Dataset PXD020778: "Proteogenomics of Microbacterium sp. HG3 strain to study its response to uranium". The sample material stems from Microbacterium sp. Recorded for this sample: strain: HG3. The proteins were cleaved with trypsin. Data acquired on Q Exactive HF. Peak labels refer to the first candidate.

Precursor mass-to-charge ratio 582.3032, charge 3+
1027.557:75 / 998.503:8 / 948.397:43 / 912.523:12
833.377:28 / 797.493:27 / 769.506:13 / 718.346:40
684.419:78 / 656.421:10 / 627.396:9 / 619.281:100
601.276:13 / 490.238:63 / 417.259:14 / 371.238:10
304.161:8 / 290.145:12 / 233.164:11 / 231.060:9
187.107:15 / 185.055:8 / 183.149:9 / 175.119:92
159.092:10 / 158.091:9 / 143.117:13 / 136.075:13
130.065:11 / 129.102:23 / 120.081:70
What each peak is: {"immonium F": 120.081, "y1-17": 158.091, "immonium W": 159.092, "y1": 175.119, "int. DD": 231.060, "a2": 233.164, "y2": 304.161, "b3": 417.259, "y3": 490.238, "y4-18": 601.276, "y4": 619.281, "b5": 627.396, "a6": 656.421, "b6": 684.419, "y5": 718.346, "a7": 769.506, "b7": 797.493, "y6": 833.377, "b8": 912.523, "y7": 948.397, "b9": 1027.557}
Peptide candidates:
1. LFRPLGIDDVEWER - very strong, 99%
Molecular formula: C80H121N21O23
Bond coverage: 10 of 13
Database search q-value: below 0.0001